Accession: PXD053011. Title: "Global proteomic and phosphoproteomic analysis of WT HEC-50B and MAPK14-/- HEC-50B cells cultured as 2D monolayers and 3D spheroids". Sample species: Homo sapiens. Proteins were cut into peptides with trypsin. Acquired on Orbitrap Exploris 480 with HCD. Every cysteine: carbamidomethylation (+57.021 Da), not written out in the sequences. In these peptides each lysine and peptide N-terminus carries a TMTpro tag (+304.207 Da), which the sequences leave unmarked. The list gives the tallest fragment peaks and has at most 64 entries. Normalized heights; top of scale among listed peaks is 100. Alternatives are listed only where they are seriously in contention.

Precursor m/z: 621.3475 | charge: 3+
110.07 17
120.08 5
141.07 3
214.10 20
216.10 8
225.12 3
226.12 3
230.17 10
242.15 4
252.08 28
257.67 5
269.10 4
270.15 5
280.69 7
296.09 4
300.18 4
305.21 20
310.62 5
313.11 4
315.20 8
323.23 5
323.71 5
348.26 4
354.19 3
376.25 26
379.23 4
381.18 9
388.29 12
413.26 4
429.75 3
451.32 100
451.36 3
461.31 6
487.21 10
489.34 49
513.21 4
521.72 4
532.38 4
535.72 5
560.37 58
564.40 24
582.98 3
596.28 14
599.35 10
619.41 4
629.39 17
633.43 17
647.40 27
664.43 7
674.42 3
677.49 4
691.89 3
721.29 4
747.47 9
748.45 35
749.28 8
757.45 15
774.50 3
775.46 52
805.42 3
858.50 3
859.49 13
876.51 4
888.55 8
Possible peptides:
#1 ALASQLQDS(+79.97)LK - 99%
Mods: phosphorylation on S9 | Formula: C66[13C]14H139N16[15N]4O27P | Calculated mass: 1861.0207 Da | Error: -0.0 ppm | Intensity explained: 62% | Backbone bonds with an ion: 8 of 10 | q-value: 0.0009 | Source protein: Vinculin (VCL, P18206) | Protein positions: 571-581 | Species: Homo sapiens | Neutral mass: 1861.021 Da | Order taken from the database: Q7-S9
Interpreted peaks: SQ internal (216.10) | QL internal (242.15) | intact tag (305.21) | a1 (348.26) | b1 (376.25) | y1 (451.32) | b2 (489.34) | a3 (532.38) | b3 (560.37) | y2 (564.40) | a4 (619.41) | b4-H2O (629.39) | y3-H3PO4 (633.43) | b4 (647.40) | a5 (747.47) | y4-H3PO4 (748.45) | b5-H2O (757.45) | b5 (775.46) | y5-H3PO4 (876.51) | b6 (888.55)